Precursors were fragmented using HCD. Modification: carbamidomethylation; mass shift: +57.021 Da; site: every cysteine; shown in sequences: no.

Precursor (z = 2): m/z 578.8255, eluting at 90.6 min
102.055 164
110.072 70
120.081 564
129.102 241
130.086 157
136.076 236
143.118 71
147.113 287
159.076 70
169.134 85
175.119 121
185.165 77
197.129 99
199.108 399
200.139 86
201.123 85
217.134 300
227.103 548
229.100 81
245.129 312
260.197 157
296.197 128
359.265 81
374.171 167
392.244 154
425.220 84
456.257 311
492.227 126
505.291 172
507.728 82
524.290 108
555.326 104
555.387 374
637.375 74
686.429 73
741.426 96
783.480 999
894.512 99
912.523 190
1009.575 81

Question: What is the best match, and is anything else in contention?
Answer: FPEPMPVVLK (high)

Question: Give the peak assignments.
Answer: imm E at 102.055, imm F at 120.081, y1-H2O at 129.102, y1-NH3 at 130.086, y1 at 147.113, internal-PV-CO at 169.134, internal-PV at 197.129, internal-PE-CO at 199.108, a2 at 217.134, internal-PE at 227.103, internal-PM at 229.100, b2 at 245.129, y2 at 260.197, internal-PVV at 296.197, y3 at 359.265, b3 at 374.171, y7++ at 392.244, internal-PMPV at 425.220, y9++ at 505.291, internal-PMPVV at 524.290, y5 at 555.387, internal-PMPVVL at 637.375, y6 at 686.429, y7 at 783.480, y8-H2O at 894.512, y8 at 912.523, y9 at 1009.575

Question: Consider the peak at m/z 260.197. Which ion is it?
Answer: The peak at m/z 260.197 is the ion y2, which here means the last 2 residues (LK), charge 1+.

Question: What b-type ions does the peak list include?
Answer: b2 and b3.